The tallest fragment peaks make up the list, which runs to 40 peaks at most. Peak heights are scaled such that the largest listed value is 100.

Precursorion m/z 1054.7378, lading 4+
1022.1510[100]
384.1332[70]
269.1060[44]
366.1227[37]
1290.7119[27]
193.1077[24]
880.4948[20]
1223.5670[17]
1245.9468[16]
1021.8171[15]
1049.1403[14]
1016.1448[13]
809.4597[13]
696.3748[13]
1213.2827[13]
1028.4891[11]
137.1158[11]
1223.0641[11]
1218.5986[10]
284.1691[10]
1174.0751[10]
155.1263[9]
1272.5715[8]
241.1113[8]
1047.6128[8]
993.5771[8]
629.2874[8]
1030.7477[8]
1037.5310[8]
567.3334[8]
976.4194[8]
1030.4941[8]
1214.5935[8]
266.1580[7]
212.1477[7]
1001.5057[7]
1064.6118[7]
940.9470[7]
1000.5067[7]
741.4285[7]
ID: no confident match

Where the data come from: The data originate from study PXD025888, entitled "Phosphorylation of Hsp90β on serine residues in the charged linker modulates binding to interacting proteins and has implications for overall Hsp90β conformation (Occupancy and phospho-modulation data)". The sample was obtained from Homo sapiens. Instrument = Orbitrap Fusion.